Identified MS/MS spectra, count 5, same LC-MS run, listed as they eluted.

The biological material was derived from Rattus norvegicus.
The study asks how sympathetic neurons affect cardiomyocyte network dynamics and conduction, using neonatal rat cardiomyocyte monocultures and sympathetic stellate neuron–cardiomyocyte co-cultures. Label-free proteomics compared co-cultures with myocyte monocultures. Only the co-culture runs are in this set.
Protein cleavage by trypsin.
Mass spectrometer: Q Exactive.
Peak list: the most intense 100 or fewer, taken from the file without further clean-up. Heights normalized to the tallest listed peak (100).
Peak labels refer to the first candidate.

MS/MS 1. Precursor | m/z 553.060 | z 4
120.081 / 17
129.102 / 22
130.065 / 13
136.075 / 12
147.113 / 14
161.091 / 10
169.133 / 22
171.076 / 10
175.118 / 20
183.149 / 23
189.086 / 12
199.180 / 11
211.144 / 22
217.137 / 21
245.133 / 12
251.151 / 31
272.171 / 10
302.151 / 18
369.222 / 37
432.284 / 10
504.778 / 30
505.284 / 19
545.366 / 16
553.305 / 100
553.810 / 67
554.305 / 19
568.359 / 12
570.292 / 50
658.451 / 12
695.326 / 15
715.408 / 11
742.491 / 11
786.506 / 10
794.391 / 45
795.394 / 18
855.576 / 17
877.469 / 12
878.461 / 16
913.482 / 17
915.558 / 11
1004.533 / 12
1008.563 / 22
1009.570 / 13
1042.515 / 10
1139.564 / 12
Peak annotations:
y1 +R: 175.12
y2 +P: 272.17
y3 +P: 369.22
y5 +AK: 568.36
y9: 1008.56
y9^2: 504.78
b6: 695.33
b7 +V: 794.39
b9 +PI: 1004.53
y9^2 iso1: 505.28
b7 iso1: 795.39
y9 iso1: 1009.57
Best candidate: NWSHLGVPIVPPSQQAKPPR picked at isotope +1
Confidence: 0.90

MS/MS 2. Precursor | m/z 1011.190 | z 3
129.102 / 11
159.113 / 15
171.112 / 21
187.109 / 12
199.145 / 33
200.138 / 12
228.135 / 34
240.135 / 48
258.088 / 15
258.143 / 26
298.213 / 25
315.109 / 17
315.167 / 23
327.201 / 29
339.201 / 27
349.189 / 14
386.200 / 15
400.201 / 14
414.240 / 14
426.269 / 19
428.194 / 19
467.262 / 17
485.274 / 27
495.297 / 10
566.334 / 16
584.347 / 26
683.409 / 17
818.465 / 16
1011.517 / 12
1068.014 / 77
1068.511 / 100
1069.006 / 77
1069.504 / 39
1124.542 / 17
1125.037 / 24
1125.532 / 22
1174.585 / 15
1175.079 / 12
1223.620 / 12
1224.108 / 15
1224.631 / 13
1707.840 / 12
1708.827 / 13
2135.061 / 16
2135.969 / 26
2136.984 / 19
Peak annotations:
y3 +MAK: 349.19
y7: 818.47
y15: 1707.84
y19^2: 1068.01
y20^2 +I: 1124.54
y22^2 +VV: 1223.62
b2 +VA: 171.11
b3 +S: 258.14
b5 +VQ: 485.27
b6 +V: 584.35
b7 +V: 683.41
y1-H2O: 129.10
y2-H2O: 200.14
b3-H2O: 240.14
b4-H2O: 339.20
b5-H2O: 467.26
b6-H2O: 566.33
internal-SV-CO: 159.11
internal-SV: 187.11
internal-VV: 199.15
internal-VQ: 228.14
internal-VVV: 298.21
internal-SVQ: 315.17
internal-VQV: 327.20
internal-VQVV: 426.27
internal-IPC[+57.0215]G: 428.19
y19^2 iso1: 1068.51
y19^2 iso2: 1069.01
y19^2 iso3: 1069.50
y20^2 iso1: 1125.04
y20^2 iso2: 1125.53
Best candidate: VASVQVVVIPC[+57.0215]GITNTLSEEDREALMAK picked at isotope +2
Confidence: 0.90

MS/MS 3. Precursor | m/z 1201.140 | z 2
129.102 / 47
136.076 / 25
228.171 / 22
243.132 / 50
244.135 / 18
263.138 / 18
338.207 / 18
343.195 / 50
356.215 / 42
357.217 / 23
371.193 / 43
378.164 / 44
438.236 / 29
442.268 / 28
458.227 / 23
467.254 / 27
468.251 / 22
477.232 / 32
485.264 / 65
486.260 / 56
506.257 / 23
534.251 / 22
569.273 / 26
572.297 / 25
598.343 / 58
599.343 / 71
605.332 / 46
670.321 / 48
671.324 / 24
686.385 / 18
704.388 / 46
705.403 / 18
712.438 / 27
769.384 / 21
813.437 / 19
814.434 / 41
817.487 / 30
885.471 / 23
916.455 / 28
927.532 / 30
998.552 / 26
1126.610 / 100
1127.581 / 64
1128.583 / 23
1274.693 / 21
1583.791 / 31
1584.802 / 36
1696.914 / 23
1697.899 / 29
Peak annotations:
y3 +YQK: 438.24
y4 +M: 569.27
y5 +T: 670.32
y6 +V: 769.38
y7 +F: 916.46
y9 +PI: 1126.61
y13: 1583.79
y14 +I: 1696.91
b2 +VK: 228.17
b3 +D: 343.20
b4 +V: 442.27
b5 +Y: 605.33
b6 +V: 704.39
b7 +I: 817.49
b11: 1274.69
b12^2 +P: 686.39
b19^2: 1127.58
y1-H2O: 129.10
b10-H2O^2: 572.30
internal-VY: 263.14
internal-DVY: 378.16
internal-ITDQ: 458.23
internal-DVYV: 477.23
internal-KDVY: 506.26
immonium Y: 136.08
y5 iso1: 671.32
y13 iso1: 1584.80
Best candidate: VKDVYVITDQIPIFVTMYQK picked at isotope +1
Confidence: 0.95

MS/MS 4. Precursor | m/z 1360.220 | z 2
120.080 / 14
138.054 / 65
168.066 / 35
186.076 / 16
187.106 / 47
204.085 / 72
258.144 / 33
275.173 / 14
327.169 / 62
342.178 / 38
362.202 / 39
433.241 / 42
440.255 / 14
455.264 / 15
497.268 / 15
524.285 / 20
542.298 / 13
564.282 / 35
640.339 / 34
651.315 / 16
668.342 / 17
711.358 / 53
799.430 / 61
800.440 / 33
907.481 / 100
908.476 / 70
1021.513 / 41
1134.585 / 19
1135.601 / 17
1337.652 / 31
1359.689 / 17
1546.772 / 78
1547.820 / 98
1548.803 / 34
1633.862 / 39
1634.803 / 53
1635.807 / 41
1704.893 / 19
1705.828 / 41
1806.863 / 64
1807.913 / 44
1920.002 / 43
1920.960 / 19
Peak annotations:
y3 +GAK: 275.17
y4 +S: 362.20
y5 +A: 433.24
y6 +M: 564.28
y7 +F: 711.36
y9 +PV: 907.48
y10 +N: 1021.51
y11 +L: 1134.59
y15: 1546.77
y17 +AS: 1704.89
b2 +SV: 187.11
b3 +A: 258.14
b9: 799.43
b4-H2O: 327.17
b5-H2O: 440.26
b6-H2O: 497.27
b8-H2O: 668.34
internal-IGGN: 342.18
immonium F: 120.08
b9 iso1: 800.44
y9 iso1: 908.48
Best candidate: SVASIGGNIITASPISDLNPVFMASGAK picked at isotope +2
Confidence: 0.85

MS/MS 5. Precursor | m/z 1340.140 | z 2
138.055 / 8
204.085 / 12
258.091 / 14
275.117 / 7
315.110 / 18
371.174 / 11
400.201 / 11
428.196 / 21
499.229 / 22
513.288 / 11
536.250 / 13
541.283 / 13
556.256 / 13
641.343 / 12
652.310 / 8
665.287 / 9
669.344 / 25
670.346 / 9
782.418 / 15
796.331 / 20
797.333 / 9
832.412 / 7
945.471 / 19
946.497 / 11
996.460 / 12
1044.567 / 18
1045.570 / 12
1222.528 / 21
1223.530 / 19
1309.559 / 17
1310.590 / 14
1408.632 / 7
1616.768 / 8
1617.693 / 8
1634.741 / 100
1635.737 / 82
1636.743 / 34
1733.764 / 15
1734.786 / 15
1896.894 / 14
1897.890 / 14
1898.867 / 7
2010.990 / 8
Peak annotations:
y5: 536.25
y6 +E: 665.29
y7 +M: 796.33
y9 +SI: 996.46
y11 +PE: 1222.53
y12 +S: 1309.56
y13 +V: 1408.63
y15 +PE: 1634.74
y17 +YV: 1896.89
b4: 428.20
b5 +L: 541.28
b6 +Q: 669.34
b7 +L: 782.42
b8 +Y: 945.47
b9 +V: 1044.57
y15-NH3: 1617.69
b6-NH3: 652.31
a4: 400.20
a5: 513.29
a6: 641.34
internal-PC[+57.0215]: 258.09
internal-GPC[+57.0215]: 315.11
internal-PC[+57.0215]L: 371.17
b6 iso1: 670.35
y7 iso1: 797.33
b9 iso1: 1045.57
y11 iso1: 1223.53
y15 iso1: 1635.74
y15 iso2: 1636.74
y17 iso1: 1897.89
Best candidate: LGPC[+57.0215]LQLYVPEVSPESIMEC[+57.0215]ATGK picked at isotope +1
Confidence: 0.99